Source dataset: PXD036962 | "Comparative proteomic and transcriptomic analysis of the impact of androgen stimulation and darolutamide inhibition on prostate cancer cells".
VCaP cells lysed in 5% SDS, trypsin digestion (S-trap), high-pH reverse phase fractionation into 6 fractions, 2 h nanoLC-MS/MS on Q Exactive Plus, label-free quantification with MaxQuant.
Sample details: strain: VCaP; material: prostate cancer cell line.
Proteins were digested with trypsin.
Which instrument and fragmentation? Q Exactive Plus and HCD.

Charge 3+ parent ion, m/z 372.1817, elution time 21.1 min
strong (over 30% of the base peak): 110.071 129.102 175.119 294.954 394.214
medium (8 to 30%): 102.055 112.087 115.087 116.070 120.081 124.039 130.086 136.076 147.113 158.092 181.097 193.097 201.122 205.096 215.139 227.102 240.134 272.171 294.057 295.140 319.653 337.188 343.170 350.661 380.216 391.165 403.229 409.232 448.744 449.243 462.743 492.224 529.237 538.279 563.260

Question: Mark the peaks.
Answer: 175.119 y(1) +R, 403.229 y(3) +VE, 563.260 y(4) +C(+57.02), 350.661 y(5)++ +H, 158.092 y(1)-NH3, 492.224 y(8)-H2O++, 215.139 a(2), 102.055 imm E, 110.071 imm H, 112.087 imm R-NH3

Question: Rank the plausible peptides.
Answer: {"LETAHC(+57.02)VER": "99%"}

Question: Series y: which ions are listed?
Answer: y1, y3, y4 and y5.

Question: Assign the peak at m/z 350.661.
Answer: mz=350.661; ion=y(5)++; description=the last 5 residues (HCVER), charge 2+